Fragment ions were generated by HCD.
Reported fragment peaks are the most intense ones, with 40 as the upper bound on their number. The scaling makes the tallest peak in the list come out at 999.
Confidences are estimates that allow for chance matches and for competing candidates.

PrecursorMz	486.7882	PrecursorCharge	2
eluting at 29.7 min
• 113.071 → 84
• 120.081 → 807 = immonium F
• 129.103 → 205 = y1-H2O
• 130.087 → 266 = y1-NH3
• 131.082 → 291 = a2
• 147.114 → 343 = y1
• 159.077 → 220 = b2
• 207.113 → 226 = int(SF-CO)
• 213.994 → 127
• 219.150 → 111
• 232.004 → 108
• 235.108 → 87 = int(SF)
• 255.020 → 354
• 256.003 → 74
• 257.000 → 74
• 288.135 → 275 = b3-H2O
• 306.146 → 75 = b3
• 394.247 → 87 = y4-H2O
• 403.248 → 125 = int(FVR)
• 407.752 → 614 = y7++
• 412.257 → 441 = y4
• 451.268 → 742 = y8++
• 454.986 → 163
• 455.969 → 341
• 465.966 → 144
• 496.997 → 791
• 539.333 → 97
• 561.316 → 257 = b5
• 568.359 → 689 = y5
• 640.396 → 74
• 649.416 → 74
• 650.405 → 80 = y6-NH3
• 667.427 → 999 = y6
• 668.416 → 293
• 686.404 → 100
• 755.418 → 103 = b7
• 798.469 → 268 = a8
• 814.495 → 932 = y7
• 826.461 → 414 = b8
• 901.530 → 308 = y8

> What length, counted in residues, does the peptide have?
Residues: 9.

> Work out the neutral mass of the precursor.
From (m/z − 1.00728) × 2 we get 971.562 Da.

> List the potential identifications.
ASFVRPPAK [very strong, 99%]

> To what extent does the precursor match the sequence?
The m/z should be 486.7849 in theory, so the error is +6.8 ppm.